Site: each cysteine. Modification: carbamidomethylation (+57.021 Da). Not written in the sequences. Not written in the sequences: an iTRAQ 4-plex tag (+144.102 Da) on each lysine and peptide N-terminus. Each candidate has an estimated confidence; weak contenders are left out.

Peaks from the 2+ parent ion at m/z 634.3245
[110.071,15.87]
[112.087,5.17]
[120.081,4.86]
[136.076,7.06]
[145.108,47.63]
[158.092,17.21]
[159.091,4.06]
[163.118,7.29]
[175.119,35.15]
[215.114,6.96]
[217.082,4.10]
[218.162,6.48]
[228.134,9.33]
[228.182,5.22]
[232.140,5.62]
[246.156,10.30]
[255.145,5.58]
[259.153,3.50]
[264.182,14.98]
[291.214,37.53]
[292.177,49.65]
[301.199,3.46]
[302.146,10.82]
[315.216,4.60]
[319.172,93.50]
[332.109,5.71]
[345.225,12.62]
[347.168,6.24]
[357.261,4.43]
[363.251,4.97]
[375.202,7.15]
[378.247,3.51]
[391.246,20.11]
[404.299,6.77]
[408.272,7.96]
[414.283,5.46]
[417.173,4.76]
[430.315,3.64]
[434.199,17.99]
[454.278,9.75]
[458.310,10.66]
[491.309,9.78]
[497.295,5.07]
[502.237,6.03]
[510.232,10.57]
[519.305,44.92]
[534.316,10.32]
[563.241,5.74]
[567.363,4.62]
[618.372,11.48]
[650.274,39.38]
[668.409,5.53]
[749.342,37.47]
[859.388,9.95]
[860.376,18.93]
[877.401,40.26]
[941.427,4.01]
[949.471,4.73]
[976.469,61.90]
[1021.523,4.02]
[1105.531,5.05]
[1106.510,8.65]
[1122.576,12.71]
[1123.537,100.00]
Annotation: 175.12 (y1 +R), 232.14 (y2 +G), 319.17 (y3 +S), 434.20 (y4 +D), 563.24 (y5 +E), 650.27 (y6 +S), 749.34 (y7 +V), 877.40 (y8 +Q), 976.47 (y9 +V), 292.18 (b1 +F), 391.25 (b2 +V), 519.31 (b3 +Q), 618.37 (b4 +V), 949.47 (b7 +SED), 158.09 (y1-NH3), 215.11 (y2-NH3), 302.15 (y3-NH3), 417.17 (y4-NH3), 859.39 (y8-H2O), 860.38 (y8-NH3), 264.18 (a1), 363.25 (a2), 491.31 (a3), 217.08 (internal SE), 228.13 (internal VQ), 332.11 (internal SED), 112.09 (imm. R-NH3), 120.08 (imm. F), 145.11 (cleaved tag)
Matches: {"FVQVSEDSGR": "99%"}
PTMs: only the fixed ones
Chemical formula: C51[13C]3H86N15[15N]O19
Matched intensity: 64%

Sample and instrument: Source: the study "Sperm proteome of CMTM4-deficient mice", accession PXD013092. Taxonomy: Mus musculus. Digestion: trypsin. The peptides were measured on Q Exactive.